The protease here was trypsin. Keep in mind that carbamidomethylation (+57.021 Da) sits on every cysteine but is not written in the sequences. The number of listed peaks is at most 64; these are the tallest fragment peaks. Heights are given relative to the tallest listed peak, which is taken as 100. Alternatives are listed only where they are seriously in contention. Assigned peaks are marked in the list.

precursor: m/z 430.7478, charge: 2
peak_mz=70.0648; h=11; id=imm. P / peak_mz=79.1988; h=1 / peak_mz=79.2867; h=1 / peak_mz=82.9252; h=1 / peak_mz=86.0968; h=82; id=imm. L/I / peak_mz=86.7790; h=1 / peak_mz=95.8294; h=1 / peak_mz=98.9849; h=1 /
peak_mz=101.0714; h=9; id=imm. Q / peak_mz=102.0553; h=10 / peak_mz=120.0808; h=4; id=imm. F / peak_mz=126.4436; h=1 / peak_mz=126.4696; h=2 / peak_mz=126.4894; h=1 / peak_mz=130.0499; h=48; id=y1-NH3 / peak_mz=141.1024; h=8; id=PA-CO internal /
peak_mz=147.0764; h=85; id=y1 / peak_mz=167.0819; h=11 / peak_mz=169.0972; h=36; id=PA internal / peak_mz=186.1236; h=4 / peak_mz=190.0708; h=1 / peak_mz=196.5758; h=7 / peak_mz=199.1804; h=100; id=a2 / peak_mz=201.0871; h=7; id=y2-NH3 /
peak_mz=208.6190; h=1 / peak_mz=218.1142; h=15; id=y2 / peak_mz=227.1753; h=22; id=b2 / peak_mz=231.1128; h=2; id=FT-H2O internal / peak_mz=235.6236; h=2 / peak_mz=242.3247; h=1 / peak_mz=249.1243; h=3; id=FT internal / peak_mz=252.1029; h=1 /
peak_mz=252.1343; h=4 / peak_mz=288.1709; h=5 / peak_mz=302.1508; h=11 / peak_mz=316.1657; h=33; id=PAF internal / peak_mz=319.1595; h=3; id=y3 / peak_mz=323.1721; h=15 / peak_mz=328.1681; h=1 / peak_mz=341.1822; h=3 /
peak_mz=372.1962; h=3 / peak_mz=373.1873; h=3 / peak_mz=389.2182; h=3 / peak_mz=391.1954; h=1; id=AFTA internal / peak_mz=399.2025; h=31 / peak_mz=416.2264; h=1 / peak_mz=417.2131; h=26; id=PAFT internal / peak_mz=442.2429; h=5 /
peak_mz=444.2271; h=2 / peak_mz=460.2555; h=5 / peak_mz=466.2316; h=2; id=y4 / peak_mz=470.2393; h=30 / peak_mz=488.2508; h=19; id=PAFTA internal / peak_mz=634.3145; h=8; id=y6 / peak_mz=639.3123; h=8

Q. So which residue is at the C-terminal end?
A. Glutamine, written Q.

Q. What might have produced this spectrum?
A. LIPAFTAQ
Est. probability: 0.95

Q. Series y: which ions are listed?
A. y1, y2, y3, y4 and y6.

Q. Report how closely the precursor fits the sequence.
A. theoretical_mz=430.7475; error=+0.8 ppm.

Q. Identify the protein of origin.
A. Uncharacterized protein (SMACR_04591, A0A8S9A4V3), residues 6 to 13.

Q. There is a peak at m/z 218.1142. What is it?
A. mz=218.1142; ion=y2; description=the last 2 residues (AQ), charge 1+